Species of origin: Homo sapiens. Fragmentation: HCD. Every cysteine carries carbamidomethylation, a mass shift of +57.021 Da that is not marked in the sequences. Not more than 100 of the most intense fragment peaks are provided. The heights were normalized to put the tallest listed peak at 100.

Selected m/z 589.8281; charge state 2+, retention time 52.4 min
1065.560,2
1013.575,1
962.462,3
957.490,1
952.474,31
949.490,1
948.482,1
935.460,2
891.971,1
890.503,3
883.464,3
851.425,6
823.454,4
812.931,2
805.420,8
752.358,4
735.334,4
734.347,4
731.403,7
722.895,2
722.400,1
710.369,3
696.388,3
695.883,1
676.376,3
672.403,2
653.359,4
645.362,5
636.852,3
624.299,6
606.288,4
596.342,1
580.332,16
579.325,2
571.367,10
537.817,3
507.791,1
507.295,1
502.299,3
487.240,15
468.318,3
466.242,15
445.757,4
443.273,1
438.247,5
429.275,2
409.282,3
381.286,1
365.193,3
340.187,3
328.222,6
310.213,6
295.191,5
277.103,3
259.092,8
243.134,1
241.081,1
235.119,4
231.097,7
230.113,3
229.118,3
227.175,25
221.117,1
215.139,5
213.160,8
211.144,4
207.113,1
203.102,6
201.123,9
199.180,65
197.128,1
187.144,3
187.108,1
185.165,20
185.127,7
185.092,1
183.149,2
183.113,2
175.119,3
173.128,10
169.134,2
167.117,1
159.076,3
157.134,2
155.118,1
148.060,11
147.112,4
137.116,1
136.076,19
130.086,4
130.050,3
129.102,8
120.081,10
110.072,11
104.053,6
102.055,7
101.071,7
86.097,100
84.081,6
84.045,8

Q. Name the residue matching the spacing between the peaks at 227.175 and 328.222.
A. A residue mass of 101.048, that of threonine (T), matches the observed gap of 101.047.

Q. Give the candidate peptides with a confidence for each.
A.
1. LLTVQHPLEE, probability 99%

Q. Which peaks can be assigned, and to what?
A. y1 = 148.060, y2 = 277.103, y4 = 487.240, y5 = 624.299, y6 = 752.358, y7 = 851.425, y8 = 952.474, y9 = 1065.560, b2 = 227.175, b3 = 328.222, y1-H2O = 130.050, y2-H2O = 259.092, y5-H2O = 606.288, y6-H2O = 734.347, y6-NH3 = 735.334, b3-H2O = 310.213, b4-H2O = 409.282, b9-H2O = 1013.575, b9-H2O^2+ = 507.295, a2 = 199.180, int. TV-CO = 173.128, int. TV-H2O = 183.113, int. PL-CO = 183.149, int. LT-CO = 187.144, int. LT-H2O = 197.128, int. TV = 201.123, int. PL = 211.144, int. LT = 215.139, int. HP = 235.119, int. LE = 243.134, int. PLE = 340.187, int. VQH = 365.193, int. TVQH = 466.242, imm. E-H2O = 84.045, imm. L/I = 86.097, imm. Q = 101.071, imm. E = 102.055, imm. H = 110.072

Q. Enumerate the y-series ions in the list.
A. y1, y2, y4, y5, y6, y7, y8 and y9.

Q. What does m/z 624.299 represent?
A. That's y5 at m/z 624.299, in other words the last 5 residues (HPLEE), charge 1+.

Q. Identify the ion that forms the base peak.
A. You are looking at imm. L/I at m/z 86.097, which corresponds to the immonium ion of leucine or isoleucine.

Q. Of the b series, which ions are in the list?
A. b2 and b3.